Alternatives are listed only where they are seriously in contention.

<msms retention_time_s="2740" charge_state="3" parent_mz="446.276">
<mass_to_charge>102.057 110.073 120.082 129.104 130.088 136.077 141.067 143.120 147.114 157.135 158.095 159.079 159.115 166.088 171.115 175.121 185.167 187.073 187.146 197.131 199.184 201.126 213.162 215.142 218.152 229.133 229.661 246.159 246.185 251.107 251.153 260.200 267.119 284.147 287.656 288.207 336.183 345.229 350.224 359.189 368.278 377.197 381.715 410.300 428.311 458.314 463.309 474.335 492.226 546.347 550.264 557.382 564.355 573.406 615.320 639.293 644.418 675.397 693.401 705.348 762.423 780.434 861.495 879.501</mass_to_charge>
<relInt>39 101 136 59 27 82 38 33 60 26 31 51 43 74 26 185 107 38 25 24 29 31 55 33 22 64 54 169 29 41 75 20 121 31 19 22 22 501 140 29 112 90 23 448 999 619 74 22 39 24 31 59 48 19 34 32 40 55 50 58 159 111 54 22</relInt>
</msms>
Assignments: y1 +R = 175.121, y2 +A = 246.159, y3 +V = 345.229, y4 +I = 458.314, y4^2+ = 229.661, y5 +V = 557.382, y6 +S = 644.418, b2 +VL = 213.162, b3 +H = 350.224, b4 +L = 463.309, b5 +T = 564.355, b6 +E = 693.401, b7 +S = 780.434, b8 +V = 879.501, y1-NH3 = 158.095, y2-NH3 = 229.133, b5-H2O = 546.347, b6-H2O = 675.397, b7-H2O = 762.423, b7-H2O^2+ = 381.715, b8-H2O = 861.495, a2 = 185.167, internal-VA-CO = 143.120, internal-VA = 171.115, internal-LT-CO = 187.146, internal-LT-H2O = 197.131, internal-LT = 215.142, internal-LH = 251.153, imm(E) = 102.057, imm(H) = 110.073
Candidate sequences:
- VLHLTESVIVAR: 0.99
Modified residues: none
Molecular formula: C60H105N17O17
Calculated monoisotopic mass: 1335.7874 Da
Explained intensity: 51%
Bonds covered: 10 of 11
Protein: DnaD domain protein (KII88_07500, A0AB35G1B0)
Order not fixed by the main ion series: V1-L2

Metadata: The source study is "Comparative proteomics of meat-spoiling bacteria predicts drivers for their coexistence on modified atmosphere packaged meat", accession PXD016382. Recorded for this sample: material: bacterial cells; medium: meat simulation medium; time: exponential growth phase. Proteins were subjected to digestion with trypsin. The mass spectrometer used was Q Exactive HF-X, with HCD as the fragmentation method.